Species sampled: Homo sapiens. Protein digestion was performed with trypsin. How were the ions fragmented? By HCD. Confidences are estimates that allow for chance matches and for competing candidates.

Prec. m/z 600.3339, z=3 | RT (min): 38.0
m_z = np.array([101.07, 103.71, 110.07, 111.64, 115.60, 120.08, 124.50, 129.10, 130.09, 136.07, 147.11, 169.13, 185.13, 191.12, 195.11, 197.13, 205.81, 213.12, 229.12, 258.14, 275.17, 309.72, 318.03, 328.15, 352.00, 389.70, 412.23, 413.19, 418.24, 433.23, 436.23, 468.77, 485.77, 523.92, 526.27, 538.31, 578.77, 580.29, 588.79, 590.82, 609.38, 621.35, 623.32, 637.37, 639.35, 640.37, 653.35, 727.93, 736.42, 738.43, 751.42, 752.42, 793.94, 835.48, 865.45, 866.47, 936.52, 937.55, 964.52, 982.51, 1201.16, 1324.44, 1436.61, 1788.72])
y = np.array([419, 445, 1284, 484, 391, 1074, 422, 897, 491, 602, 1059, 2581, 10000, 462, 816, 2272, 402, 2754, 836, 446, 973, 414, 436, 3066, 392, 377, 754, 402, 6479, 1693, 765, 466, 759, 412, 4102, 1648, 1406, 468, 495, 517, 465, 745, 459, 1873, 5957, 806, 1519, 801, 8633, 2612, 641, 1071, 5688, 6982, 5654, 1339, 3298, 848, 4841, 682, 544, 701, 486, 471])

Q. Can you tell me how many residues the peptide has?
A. 18 amino acid residues.

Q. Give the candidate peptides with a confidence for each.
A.
#1 [Acetyl]-GLDPARVNVPVIGGHAGK, 0.99

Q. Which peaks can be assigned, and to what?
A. 185.13 [a2+], 736.42 [y15++], 835.48 [y9+], 418.24 [y9++], 639.35 [y7+], 793.94 [y16++], 865.45 [b8+], 964.52 [b9+], 526.27 [y6+], 936.52 [a9+], 328.15 [b3+], 213.12 [b2+], 738.43 [y8+], 169.13 [int. VP-CO], 197.13 [int. VP], 637.37 [int. PARVNV], 433.23 [b8++], 538.31 [int. PARVN], 110.07 [H immonium], 147.11 [y1+], 275.17 [y3+], 129.10 [y1-H2O+], 229.12 [int. LD], 195.11 [b2-H2O+], 412.23 [y4+], 130.09 [y1-NH3+], 258.14 [y3-NH3+]

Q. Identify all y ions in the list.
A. y1, y3, y4, y6, y7, y8, y9, y15 and y16.